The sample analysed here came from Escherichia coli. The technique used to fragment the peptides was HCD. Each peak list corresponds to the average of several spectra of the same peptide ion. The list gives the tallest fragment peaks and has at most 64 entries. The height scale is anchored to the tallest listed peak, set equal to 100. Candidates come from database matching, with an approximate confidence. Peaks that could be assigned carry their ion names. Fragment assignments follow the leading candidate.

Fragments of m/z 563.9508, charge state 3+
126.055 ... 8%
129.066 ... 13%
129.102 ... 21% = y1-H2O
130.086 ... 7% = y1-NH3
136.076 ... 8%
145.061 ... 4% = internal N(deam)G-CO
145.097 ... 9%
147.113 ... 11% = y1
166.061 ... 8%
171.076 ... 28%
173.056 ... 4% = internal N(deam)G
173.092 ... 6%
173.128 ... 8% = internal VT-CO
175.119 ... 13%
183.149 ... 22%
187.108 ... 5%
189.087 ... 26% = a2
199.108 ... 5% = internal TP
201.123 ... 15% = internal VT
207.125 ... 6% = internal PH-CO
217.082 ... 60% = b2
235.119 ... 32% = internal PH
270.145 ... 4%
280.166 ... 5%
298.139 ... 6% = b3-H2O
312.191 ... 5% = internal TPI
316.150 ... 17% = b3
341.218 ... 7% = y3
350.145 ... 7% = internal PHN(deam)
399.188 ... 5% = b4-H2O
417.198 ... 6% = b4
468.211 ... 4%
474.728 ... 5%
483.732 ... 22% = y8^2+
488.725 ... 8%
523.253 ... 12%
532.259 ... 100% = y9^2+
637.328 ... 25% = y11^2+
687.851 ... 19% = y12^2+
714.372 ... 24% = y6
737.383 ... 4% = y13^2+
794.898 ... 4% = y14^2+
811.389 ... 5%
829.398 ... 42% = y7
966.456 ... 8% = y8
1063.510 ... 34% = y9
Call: TDVTPIPHN(deam)GC(cam)RPPK
Match confidence: 99%
Theoretical neutral mass: 1688.8304 Da | Residues the ladder does not order: P5-I6, G10-R12